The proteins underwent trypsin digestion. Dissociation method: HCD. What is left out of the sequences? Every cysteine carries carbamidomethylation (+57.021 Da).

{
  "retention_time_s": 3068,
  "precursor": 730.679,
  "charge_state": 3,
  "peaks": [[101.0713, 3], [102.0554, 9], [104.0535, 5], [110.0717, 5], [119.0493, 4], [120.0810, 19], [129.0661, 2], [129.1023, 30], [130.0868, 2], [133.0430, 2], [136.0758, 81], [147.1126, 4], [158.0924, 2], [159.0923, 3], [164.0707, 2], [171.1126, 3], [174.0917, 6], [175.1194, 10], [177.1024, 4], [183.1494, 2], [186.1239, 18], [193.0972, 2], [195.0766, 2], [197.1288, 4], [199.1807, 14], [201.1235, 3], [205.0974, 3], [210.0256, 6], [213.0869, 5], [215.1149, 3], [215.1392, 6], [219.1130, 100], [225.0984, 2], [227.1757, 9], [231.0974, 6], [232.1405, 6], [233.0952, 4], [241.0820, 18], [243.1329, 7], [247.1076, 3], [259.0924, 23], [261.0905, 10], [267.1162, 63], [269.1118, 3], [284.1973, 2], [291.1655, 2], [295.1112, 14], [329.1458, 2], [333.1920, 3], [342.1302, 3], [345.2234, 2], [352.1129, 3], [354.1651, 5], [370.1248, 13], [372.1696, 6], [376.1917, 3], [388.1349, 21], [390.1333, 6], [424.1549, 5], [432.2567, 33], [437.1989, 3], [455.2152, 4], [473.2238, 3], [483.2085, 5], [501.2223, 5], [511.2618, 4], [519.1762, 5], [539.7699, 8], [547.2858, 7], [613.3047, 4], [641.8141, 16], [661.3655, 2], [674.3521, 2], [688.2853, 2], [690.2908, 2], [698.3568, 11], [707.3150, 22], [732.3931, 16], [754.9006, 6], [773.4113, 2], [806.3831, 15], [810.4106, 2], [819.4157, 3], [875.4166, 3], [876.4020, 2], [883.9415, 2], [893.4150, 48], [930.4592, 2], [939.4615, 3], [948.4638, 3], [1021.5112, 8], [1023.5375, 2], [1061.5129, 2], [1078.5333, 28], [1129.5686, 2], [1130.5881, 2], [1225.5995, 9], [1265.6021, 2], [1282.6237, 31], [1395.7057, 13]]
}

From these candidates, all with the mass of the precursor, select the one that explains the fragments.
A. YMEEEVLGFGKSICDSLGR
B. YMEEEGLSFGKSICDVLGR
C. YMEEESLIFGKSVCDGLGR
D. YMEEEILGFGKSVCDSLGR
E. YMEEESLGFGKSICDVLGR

D, sequence YMEEEILGFGKSVCDSLGR. Compare the matched b and y ions: 13 for A, 9 for B, 9 for C, 25 for D and 9 for E.

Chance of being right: 99%
Assigned peaks:
E immonium	102.06
M immonium	104.05
F immonium	120.08
C(cam) immonium	133.04
Y immonium	136.08
y1-NH3	158.09
internal-LG	171.11
y1	175.12
internal-GF-CO	177.10
internal-GK	186.12
internal-IL-CO	199.18
internal-SL	201.12
internal-GF	205.10
y2-NH3	215.11
internal-EI-CO	215.14
internal-IL	227.18
internal-EE-CO	231.10
y2	232.14
internal-ME-CO	233.10
internal-EE-H2O	241.08
internal-EI	243.13
internal-EE	259.09
internal-ME	261.09
a2	267.12
internal-ILG	284.20
b2	295.11
internal-FGK	333.19
y3	345.22
y6 2+	354.17
internal-EEE-H2O	370.12
internal-EEE	388.13
internal-MEE	390.13
b3	424.15
y4	432.26
internal-EEEI	501.22
y9 2+	511.26
internal-MEEE	519.18
y10 2+	539.77
y5	547.29
y11 2+	613.30
y12 2+	641.81
y6-NH3	690.29
y13 2+	698.36
y6	707.32
y14 2+	754.90
y7	806.38
y15-H2O 2+	810.41
y15 2+	819.42
y16 2+	883.94
y8	893.42
y17-H2O 2+	939.46
y17 2+	948.46
y9	1021.51
y10-NH3	1061.51
y10	1078.53
y11	1225.60
y12-NH3	1265.60
y12	1282.62
y13	1395.71